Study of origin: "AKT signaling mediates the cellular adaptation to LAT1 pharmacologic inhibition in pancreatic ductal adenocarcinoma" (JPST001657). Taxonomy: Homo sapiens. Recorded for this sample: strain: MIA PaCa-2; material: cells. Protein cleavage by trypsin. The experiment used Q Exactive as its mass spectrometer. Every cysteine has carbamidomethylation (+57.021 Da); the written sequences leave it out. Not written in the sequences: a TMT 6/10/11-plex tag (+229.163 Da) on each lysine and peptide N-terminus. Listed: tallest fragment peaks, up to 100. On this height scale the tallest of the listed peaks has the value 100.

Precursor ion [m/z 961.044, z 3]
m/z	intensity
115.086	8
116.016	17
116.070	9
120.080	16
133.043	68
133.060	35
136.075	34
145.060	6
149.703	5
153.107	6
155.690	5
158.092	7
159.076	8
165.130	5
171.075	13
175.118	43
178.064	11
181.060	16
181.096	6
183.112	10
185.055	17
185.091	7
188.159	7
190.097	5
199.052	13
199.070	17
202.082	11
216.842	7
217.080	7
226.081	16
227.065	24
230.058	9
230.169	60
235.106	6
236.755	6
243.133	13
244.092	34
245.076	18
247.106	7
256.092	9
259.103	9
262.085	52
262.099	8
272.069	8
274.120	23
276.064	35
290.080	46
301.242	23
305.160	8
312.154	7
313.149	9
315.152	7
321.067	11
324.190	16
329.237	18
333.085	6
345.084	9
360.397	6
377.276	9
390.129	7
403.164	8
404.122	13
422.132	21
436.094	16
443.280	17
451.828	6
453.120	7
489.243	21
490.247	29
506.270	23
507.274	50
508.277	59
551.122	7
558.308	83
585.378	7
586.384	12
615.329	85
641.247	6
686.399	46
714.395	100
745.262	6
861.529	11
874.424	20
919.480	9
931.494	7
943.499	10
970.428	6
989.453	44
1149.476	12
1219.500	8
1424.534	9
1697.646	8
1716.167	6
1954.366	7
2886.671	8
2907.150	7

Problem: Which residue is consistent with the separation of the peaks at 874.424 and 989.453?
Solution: A difference of 115.029 is observed; it matches aspartate (D), residue mass 115.027.

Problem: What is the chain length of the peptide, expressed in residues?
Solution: It has 23 residues.

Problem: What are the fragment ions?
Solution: 714.395 (b5) | 615.329 (b4) | 558.308 (b3) | 133.043 (C(cam) immonium) | 230.169 (cleaved tag) | 686.399 (a5) | 989.453 (b7) | 133.060 (y1) | 136.075 (Y immonium) | 244.092 (y2-H2O) | 301.242 (a1) | 422.132 (y3) | 874.424 (b6) | 245.076 (y2-NH3) | 329.237 (b1) | 443.280 (b2) | 436.094 (internal-CDC) | 404.122 (y3-H2O) | 1149.476 (b8) | 259.103 (internal-NSG) | 1424.534 (b10) | 403.164 (internal-ICE) | 262.099 (y2) | 1697.646 (b13) | 551.122 (internal-DCCD) | 333.085 (internal-CDG)

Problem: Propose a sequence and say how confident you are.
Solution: VNDGVCDCCDGTDEYNSGVICEN (prob. 99%)

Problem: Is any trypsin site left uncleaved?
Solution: Zero missed sites.

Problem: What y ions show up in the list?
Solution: y1, y2 and y3.

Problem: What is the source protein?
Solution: Glucosidase 2 subunit beta (PRKCSH, P14314), residues 92 to 114.